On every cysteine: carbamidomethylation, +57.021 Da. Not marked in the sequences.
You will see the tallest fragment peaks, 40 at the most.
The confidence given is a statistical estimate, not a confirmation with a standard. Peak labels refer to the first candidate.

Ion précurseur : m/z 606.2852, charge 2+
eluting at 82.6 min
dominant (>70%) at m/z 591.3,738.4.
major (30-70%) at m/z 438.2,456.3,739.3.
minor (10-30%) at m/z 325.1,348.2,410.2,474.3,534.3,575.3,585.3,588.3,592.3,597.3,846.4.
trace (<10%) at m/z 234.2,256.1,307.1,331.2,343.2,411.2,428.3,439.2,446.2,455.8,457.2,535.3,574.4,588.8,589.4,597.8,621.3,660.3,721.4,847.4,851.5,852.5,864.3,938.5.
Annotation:
  234.2 y_2+ +SK
  348.2 y_3+ +N
  534.3 y_4+ +W
  591.3 y_5+ +G
  738.4 y_6+ +F
  851.5 y_7+ +L
  938.5 y_8+ +S
  474.3 b_5+
  621.3 b_6+ +F
  864.3 b_8+ +GW
  331.2 y_3-NH3+
  574.4 y_5-NH3+
  721.4 y_6-NH3+
  256.1 b_3-H2O+
  343.2 b_4-H2O+
  456.3 b_5-H2O+
  660.3 b_7-H2O+
  846.4 b_8-H2O+
  446.2 a_5+
  597.3 precursor-H2O++
  535.3 y_4+ isotope
  592.3 y_5+ isotope
  739.3 y_6+ isotope
  847.4 b_8-H2O+ isotope
  852.5 y_7+ isotope
Candidates, best first:
1. EGSSLFGWNSK 99%
Calculated mass: 1210.5619 Da | Error: -5.0 ppm | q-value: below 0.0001 | From protein: Uncharacterized protein (AB1Y20_002362, A0AB34JAW7) | Location: 76-86 | Measured neutral mass: 1210.556 Da | Order taken from the database: E1-S3, S10-K11

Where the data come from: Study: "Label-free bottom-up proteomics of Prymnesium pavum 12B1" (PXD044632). This one is from Prymnesium parvum. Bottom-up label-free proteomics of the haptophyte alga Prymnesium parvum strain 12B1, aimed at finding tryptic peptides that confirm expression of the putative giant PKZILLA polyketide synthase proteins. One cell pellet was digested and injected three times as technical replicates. Sample conditions: strain: 12B1; material: lyophilized cell pellet; extract: tryptic peptides (urea/SDS lysate). Digestion of the proteins employed trypsin. For these measurements the instrument was Orbitrap Fusion and fragmentation was done by CID. Expect fragment mass errors of up to 0.5 m/z.